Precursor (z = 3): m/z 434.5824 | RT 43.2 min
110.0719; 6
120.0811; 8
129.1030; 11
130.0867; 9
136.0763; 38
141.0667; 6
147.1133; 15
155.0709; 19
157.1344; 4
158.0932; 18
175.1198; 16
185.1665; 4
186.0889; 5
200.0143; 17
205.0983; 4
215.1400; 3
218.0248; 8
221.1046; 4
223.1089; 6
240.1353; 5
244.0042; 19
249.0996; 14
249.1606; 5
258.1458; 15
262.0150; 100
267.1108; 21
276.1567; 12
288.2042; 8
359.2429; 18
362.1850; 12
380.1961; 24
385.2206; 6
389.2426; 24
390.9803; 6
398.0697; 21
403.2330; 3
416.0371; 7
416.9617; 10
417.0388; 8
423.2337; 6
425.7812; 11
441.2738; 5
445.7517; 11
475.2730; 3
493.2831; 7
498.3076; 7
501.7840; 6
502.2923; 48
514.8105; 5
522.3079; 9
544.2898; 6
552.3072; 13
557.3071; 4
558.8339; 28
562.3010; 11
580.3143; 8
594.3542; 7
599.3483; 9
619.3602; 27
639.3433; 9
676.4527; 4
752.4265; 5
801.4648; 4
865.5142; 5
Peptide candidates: {"NALLRDPYALR": "very high"}
Modified residues: none | Chemical formula: C58H96N18O16 | Calculated monoisotopic mass: 1300.7252 Da | Error: +0.2 ppm | Explained intensity: 32% | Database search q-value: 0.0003 | Source protein: Phosphorylase b kinase gamma catalytic chain, liver/testis isoform (PHKG2, P15735) | Protein positions: 334-344 | Species: Homo sapiens | Measured neutral mass: 1300.725 Da | Order not fixed by the main ion series: R5-D6
Identified fragments: {"y1": 175.12, "y2": 288.20, "y3": 359.24, "y4": 522.31, "y5": 619.36, "y7²⁺": 445.75, "y8²⁺": 502.29, "y9²⁺": 558.83, "y10²⁺": 594.35, "b2": 186.09, "y8-H2O²⁺": 493.28, "a2": 158.09, "int LRD": 385.22, "int LLRD": 498.31, "immonium Y": 136.08}

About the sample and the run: Sample from Homo sapiens. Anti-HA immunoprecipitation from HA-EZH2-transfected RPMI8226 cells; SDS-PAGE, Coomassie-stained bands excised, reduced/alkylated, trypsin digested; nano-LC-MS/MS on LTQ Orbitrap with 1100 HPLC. The sample: strain: RPMI8226; material: myeloma cell line immunoprecipitate; genotype: transfected with HA-EZH2 plasmid; treatment: anti-HA immunoprecipitation (bait HA-EZH2); extract: anti-HA immunoprecipitate, SDS-PAGE gel band, trypsin digest. Enzyme used for proteolysis: trypsin. Recorded with HCD fragmentation (instrument: LTQ Orbitrap).